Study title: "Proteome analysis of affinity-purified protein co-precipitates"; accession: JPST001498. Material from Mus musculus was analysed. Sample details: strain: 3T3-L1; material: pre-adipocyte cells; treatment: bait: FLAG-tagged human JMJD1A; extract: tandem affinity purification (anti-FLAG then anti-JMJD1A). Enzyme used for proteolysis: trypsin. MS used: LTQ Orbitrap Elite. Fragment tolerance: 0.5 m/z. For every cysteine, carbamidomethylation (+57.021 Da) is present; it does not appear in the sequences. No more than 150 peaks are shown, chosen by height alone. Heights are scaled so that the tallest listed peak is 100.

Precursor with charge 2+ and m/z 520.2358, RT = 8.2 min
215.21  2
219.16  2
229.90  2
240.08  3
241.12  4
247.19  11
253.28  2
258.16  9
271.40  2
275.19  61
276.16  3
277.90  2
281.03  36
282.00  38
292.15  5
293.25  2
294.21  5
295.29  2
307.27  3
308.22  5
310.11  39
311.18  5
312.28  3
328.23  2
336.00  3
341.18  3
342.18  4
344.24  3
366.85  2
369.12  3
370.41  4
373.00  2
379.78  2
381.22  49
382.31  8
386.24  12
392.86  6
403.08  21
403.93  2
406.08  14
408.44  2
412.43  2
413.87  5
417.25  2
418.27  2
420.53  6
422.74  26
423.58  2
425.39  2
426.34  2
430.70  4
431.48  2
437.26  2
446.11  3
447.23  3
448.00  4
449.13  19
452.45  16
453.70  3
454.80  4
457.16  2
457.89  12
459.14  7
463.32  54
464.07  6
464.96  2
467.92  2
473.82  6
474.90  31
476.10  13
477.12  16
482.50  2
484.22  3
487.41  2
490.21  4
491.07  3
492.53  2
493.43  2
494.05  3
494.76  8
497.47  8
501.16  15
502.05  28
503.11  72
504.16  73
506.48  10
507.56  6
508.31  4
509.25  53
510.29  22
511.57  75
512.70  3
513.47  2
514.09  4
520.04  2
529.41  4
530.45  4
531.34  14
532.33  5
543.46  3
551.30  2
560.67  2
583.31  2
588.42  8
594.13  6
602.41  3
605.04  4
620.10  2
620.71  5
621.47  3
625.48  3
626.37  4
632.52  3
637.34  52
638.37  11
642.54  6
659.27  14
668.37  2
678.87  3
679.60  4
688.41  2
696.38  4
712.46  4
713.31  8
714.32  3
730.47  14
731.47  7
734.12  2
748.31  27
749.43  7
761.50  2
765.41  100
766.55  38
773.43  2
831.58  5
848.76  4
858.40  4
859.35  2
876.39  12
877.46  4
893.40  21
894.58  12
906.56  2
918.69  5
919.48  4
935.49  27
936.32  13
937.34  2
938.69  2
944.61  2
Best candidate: NCQQGAAYK - 99%
Chemical formula: C42H66N14O15S
Precursor error: +1.7 ppm
Protein match: Lysine-specific demethylase 3A (Kdm3a, Q6PCM1)
Position in protein: 694-702
Measured neutral mass: 1038.457 Da
Order taken from the database: G5-A6
What each peak is: 247.19: a2+ | 258.16: b2-NH3+ | 275.19: b2+ | 292.15: y2-H2O+ | 310.11: y2+ | 381.22: y3+ | 382.31: y3+ isotope | 386.24: b3-NH3+ | 403.08: b3+ | 403.93: b3+ isotope | 463.32: y8++ | 509.25: y5+ | 510.29: y5+ isotope | 511.57: precursor-H2O++ | 531.34: b4+ | 532.33: b4+ isotope | 637.34: y6+ | 638.37: y6+ isotope | 659.27: b6+ | 713.31: b7-NH3+ | 714.32: b7-NH3+ isotope | 765.41: y7+ | 766.55: y7+ isotope | 876.39: b8-NH3+ | 877.46: b8-NH3+ isotope | 893.40: b8+ | 894.58: b8+ isotope